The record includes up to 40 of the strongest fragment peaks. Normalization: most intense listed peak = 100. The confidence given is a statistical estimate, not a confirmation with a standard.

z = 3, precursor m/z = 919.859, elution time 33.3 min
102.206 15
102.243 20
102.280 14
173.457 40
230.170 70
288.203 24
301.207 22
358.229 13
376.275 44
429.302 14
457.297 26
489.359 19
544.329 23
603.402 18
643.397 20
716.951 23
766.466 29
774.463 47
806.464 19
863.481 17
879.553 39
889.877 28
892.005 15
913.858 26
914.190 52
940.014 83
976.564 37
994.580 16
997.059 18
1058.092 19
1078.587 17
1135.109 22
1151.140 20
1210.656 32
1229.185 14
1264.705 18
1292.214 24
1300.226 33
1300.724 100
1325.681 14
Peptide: [TMT6plex]-AGVSVYGIVK[TMT6plex]DSEDIYNLK[TMT6plex]
Assignment confidence: firm, 99%
Formula: C117[13C]12H208N25[15N]3O37
Cleavages seen: 16 of 18
Source protein: Carboxymethylenebutenolidase homolog (CMBL, Q96DG6)
Residues: 150-168
Organism: Homo sapiens
Order taken from the database: V9-K10, S12-E13
Ion assignments: 230.17 intact tag; 301.21 b1; 358.23 b2; 376.28 y1; 429.30 a3; 457.30 b3; 489.36 y2; 544.33 b4; 603.40 y3; 643.40 b5; 716.95 b10^2; 766.47 y4; 774.46 b11^2; 806.46 b6; 863.48 b7; 879.55 y5; 913.86 precursor-18^3; 914.19 precursor-17^3; 940.01 b14^2; 976.56 b8; 994.58 y6; 1058.09 y14^2; 1135.11 b17^2; 1151.14 y16^2; 1210.66 y8; 1229.19 y18^2; 1325.68 y9

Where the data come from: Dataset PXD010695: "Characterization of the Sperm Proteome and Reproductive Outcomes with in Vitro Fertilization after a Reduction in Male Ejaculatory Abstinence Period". Material from Homo sapiens was analysed. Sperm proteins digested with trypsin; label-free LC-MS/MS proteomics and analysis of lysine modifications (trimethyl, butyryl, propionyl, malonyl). Experimental condition: material: sperm from semen; clinical group: normal. Protease for the digest: trypsin. The mass spectrometer used was Orbitrap Fusion, with HCD as the fragmentation method.